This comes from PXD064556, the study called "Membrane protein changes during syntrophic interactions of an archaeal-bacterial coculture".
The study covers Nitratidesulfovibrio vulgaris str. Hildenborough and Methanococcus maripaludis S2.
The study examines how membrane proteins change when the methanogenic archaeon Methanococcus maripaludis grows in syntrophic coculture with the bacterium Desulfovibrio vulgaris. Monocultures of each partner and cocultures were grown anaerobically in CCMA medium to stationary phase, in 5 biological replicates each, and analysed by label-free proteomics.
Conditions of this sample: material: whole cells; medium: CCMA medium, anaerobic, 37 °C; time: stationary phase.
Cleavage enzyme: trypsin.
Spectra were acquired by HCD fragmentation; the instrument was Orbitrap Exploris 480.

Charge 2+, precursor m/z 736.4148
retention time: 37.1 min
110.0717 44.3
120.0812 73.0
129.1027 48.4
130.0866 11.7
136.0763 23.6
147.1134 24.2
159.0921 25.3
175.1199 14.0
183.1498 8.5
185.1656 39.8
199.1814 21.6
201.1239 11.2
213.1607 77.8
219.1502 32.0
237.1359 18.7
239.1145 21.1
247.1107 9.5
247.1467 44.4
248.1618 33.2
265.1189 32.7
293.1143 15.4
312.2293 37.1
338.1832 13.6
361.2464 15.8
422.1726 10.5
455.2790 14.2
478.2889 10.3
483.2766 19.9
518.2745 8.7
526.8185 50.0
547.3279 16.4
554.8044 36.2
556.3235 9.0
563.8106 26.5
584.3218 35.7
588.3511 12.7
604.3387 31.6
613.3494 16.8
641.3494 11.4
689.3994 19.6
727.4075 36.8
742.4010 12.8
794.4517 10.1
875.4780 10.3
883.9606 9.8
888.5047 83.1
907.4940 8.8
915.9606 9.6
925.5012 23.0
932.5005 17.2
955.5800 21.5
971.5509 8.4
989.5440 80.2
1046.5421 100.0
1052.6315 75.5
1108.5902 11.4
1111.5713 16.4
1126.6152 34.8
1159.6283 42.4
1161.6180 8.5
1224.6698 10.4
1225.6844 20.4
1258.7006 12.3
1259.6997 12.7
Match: FVVHTPLMWLTK
Posterior probability: 99%
PTMs: none
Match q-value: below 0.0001
From protein: 7-cyano-7-deazaguanine synthase (queC, Q728E4)
Species: Nitratidesulfovibrio vulgaris
Interpreted peaks:
110.0717 44.3 <immonium H>
120.0812 73.0 <immonium F>
129.1027 48.4 <y1-H2O>
130.0866 11.7 <y1-NH3>
136.0763 23.6 <?>
147.1134 24.2 <y1>
159.0921 25.3 <immonium W>
175.1199 14.0 <?>
183.1498 8.5 <?>
185.1656 39.8 <?>
199.1814 21.6 <?>
201.1239 11.2 <?>
213.1607 77.8 <?>
219.1502 32.0 <a2>
237.1359 18.7 <internal VH>
239.1145 21.1 <internal HT>
247.1107 9.5 <?>
247.1467 44.4 <b2>
248.1618 33.2 <y2>
265.1189 32.7 <?>
293.1143 15.4 <?>
312.2293 37.1 <?>
338.1832 13.6 <internal VHT>
361.2464 15.8 <y3>
422.1726 10.5 <?>
455.2790 14.2 <a4>
478.2889 10.3 <?>
483.2766 19.9 <b4>
518.2745 8.7 <?>
526.8185 50.0 <?>
547.3279 16.4 <y4>
554.8044 36.2 <y9-H2O^2>
556.3235 9.0 <a5>
563.8106 26.5 <y9^2>
584.3218 35.7 <b5>
588.3511 12.7 <?>
604.3387 31.6 <y10-H2O^2>
613.3494 16.8 <y10^2>
641.3494 11.4 <internal PLMWL>
689.3994 19.6 <?>
727.4075 36.8 <precursor-H2O^2>
742.4010 12.8 <internal PLMWLT>
794.4517 10.1 <?>
875.4780 10.3 <?>
883.9606 9.8 <?>
888.5047 83.1 <y7>
907.4940 8.8 <b8-H2O>
915.9606 9.6 <?>
925.5012 23.0 <b8>
932.5005 17.2 <?>
955.5800 21.5 <?>
971.5509 8.4 <y8-H2O>
989.5440 80.2 <?>
1046.5421 100.0 <?>
1052.6315 75.5 <?>
1108.5902 11.4 <?>
1111.5713 16.4 <b9>
1126.6152 34.8 <y9>
1159.6283 42.4 <?>
1161.6180 8.5 <?>
1224.6698 10.4 <b10>
1225.6844 20.4 <y10>
1258.7006 12.3 <?>
1259.6997 12.7 <?>
Likely interfering peptide: VLVLGGGWTGLTAAR (2+, m/z 735.93): y1 at 175.1199 | b2 at 213.1607 | b3 at 312.2293 | y6 at 588.3511 | y7 at 689.3994 | y8 at 875.4780 | y9 at 932.5005 | y11 at 1046.5421 | y12 at 1159.6283 | y13 at 1258.7006